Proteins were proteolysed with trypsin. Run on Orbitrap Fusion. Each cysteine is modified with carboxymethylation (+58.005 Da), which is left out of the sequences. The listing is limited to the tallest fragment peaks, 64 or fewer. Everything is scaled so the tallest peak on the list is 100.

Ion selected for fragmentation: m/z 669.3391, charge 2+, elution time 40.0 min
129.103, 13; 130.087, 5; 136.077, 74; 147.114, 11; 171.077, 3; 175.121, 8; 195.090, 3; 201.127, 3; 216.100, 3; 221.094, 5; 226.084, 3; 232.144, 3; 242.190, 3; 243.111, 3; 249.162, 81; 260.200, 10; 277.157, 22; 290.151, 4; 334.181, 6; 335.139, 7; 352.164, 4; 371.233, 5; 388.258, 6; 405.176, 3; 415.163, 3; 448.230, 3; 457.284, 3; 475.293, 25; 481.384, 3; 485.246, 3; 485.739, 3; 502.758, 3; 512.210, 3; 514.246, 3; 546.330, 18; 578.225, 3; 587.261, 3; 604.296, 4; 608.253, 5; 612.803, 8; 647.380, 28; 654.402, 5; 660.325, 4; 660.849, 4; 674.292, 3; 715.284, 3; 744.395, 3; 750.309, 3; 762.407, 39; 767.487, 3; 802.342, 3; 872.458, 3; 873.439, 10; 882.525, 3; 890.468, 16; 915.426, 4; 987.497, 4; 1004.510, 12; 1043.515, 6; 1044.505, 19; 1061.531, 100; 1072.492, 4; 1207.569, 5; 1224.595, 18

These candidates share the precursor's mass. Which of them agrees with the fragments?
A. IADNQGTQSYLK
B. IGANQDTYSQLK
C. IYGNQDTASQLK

C, that is, IYGNQDTASQLK. The b and y ions that match come to 5 for A, 6 for B and 15 for C.

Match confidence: confident
Labelled peaks:
147.114: y1
260.200: y2
388.258: y3
475.293: y4
546.330: y5
647.380: y6
762.407: y7
890.468: y8
1004.510: y9
502.758: y9^2+
1061.531: y10
1224.595: y11
612.803: y11^2+
277.157: b2
334.181: b3
129.103: y1-H2O
130.087: y1-NH3
242.190: y2-H2O
371.233: y3-NH3
457.284: y4-H2O
744.395: y7-H2O
872.458: y8-H2O
873.439: y8-NH3
1043.515: y10-H2O
1044.505: y10-NH3
1207.569: y11-NH3
674.292: b6-NH3
249.162: a2
216.100: internal SQ
221.094: internal YG
243.111: internal NQ
335.139: internal YGN
415.163: internal GNQD
136.077: imm Y